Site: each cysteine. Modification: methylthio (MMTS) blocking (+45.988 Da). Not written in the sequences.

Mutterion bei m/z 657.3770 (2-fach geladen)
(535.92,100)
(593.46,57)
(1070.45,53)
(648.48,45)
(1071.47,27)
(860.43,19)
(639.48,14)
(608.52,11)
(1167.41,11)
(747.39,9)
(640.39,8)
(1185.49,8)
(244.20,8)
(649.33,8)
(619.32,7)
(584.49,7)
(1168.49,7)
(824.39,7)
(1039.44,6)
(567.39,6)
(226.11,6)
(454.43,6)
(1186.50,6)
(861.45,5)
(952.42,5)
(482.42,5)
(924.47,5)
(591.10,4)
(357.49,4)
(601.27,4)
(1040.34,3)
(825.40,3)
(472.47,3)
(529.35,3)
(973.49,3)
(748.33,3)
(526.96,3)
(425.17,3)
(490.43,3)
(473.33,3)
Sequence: KDPILQEQSKK
P(correct): 99%
PTMs: none | Error: +3.3 ppm | Explained intensity: 83% | Bonds covered: 10 of 10 | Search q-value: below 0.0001 | Protein match: Plectin/eS10 N-terminal domain-containing protein (BEMITA_LOCUS1296, A0A9N9ZXQ0) | Taxon: Bemisia tabaci | Measured neutral mass: 1312.739 Da | Order not fixed by the main ion series: none
Peak annotations:
(535.92,100) y9++
(593.46,57) y10++
(1070.45,53) y9
(648.48,45) p-H2O++
(1071.47,27) y9 isotope
(860.43,19) y7
(639.48,14) unassigned
(608.52,11) unassigned
(1167.41,11) b10
(747.39,9) y6
(640.39,8) unassigned
(1185.49,8) y10
(244.20,8) b2
(649.33,8) unassigned
(619.32,7) y5
(584.49,7) unassigned
(1168.49,7) unassigned
(824.39,7) b7
(1039.44,6) b9
(567.39,6) b5
(226.11,6) b2-H2O
(454.43,6) b4
(1186.50,6) y10 isotope
(861.45,5) y7 isotope
(952.42,5) b8
(482.42,5) unassigned
(924.47,5) a8
(591.10,4) unassigned
(357.49,4) unassigned
(601.27,4) y5-H2O
(1040.34,3) b9 isotope
(825.40,3) b7 isotope
(472.47,3) unassigned
(529.35,3) unassigned
(973.49,3) y8
(748.33,3) y6 isotope
(526.96,3) unassigned
(425.17,3) unassigned
(490.43,3) y4
(473.33,3) unassigned

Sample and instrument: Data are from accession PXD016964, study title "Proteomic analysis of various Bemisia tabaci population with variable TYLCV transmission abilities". The sample is from Bemisia tabaci. Proteolysis was carried out with trypsin. Instrument: LTQ Orbitrap Velos. Fragments were measured at unit resolution, so match them within 0.5 m/z.